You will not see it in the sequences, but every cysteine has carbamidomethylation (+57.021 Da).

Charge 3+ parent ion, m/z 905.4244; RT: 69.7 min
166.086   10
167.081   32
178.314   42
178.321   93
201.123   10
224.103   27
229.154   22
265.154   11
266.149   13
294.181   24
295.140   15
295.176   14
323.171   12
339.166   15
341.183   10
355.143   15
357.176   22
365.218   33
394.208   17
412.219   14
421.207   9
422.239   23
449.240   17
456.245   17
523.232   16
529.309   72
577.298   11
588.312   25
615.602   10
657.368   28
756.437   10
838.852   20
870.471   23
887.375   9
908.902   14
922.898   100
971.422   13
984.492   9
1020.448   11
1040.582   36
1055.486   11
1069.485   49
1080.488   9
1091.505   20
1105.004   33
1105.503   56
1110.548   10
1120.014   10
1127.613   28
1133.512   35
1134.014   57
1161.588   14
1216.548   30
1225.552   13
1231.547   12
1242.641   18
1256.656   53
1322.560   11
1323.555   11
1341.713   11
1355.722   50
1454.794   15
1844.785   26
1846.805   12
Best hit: TVERKCCVECPPCPAPPVAGPSVF - probable
Formula: C116H184N32O35S4; Calculated mass: 2713.2485 Da; Explained intensity: 45%; Cleavages seen: 11 of 23; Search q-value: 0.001; Protein's organism: Homo sapiens
Peak annotations: y(1) at 166.086; b(2) at 201.123; y(2) at 265.154; internal PAP at 266.149; internal PPV at 294.181; internal GPSV at 341.183; internal CPP at 355.143; internal APPV at 365.218; internal PPVAG at 422.239; y(4) at 449.240; internal PPCPA at 523.232; y(6) at 577.298; b(13)++ at 838.852; y(9) at 870.471; b(14)++ at 887.375; b(15)++ at 922.898; b(16)++ at 971.422; b(18)++ at 1069.485; b(19)++ at 1105.004; b(19)++ isotope at 1105.503; b(20)++ at 1133.512; b(20)++ isotope at 1134.014; b(22)-H2O++ at 1216.548; b(22)++ at 1225.552; b(10) at 1322.560; b(10) isotope at 1323.555; b(15) at 1844.785

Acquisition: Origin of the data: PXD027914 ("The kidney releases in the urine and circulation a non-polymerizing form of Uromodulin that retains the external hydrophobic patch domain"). Taxonomy: Homo sapiens. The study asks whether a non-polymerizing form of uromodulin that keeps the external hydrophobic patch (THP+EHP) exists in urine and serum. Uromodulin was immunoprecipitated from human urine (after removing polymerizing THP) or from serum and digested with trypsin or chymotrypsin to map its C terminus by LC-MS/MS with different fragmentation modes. Recorded for this sample: method: Orbitrap Fusion Lumos, chymotrypsin digest, EThcD. The proteins had been digested by chymotrypsin. The fragmentation method was HCD.